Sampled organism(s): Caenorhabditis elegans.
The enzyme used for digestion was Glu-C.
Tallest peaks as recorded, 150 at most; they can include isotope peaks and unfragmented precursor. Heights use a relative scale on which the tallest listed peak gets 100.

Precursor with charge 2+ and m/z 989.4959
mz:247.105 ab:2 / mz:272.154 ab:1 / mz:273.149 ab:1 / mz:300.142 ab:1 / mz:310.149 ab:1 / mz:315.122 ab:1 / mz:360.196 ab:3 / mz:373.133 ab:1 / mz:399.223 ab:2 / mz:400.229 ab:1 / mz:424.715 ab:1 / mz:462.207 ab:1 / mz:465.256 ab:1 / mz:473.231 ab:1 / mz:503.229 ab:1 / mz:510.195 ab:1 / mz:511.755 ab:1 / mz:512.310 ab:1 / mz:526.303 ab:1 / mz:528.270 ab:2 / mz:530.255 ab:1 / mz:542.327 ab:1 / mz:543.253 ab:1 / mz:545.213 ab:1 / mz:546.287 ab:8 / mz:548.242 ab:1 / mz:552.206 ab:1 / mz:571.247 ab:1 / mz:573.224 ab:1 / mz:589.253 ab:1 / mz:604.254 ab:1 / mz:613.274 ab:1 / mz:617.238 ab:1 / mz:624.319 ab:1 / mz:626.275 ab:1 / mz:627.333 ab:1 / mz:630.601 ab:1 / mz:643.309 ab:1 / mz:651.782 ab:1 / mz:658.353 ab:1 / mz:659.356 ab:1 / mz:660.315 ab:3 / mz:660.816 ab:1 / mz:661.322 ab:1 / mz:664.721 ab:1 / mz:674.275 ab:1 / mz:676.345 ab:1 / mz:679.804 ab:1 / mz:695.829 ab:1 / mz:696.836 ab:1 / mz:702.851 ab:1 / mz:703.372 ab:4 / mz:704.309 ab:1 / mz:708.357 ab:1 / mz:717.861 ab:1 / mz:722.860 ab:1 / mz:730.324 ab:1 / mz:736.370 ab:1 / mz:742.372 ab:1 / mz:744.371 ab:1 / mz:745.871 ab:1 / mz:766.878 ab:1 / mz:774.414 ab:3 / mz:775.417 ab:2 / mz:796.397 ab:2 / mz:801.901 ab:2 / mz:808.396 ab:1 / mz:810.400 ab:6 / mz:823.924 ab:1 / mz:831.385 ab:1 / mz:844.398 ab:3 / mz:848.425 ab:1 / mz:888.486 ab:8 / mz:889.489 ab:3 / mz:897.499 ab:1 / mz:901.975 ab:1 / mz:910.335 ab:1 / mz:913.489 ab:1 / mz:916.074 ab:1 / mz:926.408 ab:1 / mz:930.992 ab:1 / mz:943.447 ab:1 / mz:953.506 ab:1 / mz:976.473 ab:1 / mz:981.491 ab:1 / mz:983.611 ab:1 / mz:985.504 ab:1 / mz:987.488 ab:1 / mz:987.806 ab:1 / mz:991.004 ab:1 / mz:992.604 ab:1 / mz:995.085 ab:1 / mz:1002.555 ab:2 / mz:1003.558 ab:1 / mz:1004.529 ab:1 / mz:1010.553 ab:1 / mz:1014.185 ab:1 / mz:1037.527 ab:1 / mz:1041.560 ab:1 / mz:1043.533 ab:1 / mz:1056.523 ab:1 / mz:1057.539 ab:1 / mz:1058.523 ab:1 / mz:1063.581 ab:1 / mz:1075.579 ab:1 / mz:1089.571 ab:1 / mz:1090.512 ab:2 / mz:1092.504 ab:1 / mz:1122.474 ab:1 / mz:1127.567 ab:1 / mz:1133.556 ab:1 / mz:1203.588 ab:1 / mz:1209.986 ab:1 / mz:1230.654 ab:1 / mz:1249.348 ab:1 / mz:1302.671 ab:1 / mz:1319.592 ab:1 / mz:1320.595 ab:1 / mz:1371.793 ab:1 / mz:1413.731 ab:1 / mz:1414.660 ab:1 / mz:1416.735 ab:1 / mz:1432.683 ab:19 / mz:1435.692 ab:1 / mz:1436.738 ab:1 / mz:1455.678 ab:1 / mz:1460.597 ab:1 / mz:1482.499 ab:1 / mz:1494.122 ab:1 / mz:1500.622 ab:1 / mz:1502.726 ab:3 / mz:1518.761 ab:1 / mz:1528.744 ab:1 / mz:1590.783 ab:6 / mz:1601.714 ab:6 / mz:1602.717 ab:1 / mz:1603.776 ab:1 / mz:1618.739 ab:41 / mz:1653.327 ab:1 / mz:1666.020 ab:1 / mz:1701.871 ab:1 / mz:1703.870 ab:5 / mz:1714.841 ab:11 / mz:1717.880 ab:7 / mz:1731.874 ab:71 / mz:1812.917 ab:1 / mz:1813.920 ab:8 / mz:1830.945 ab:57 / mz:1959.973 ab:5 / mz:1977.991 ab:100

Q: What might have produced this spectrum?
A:
#1 ANFQSKVINSDDIWIVE | 99%

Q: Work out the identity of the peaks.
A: y(4) at 546.287, y(6) +DI at 774.414, y(8) +SD at 976.473, y(9) +N at 1090.512, y(10) +I at 1203.588, y(11) +V at 1302.671, b(5) at 548.242, b(6) +K at 676.345, b(8) +VI at 888.486, b(9) +N at 1002.555, b(10) +S at 1089.571, b(12)(2+) +DD at 660.315, b(13) +I at 1432.683, b(15) +WI at 1731.874, b(16) +V at 1830.945, y(12)-NH3 at 1413.731, b(9)-NH3 at 985.504, b(13)-NH3(2+) at 708.357, b(15)-NH3 at 1714.841, b(16)-H2O at 1812.917, b(16)-NH3 at 1813.920, a(15) at 1703.870, precursor at 1977.991, b(12)(2+) 13C at 660.816, y(6) 13C at 775.417, b(8) 13C at 889.489, b(9) 13C at 1003.558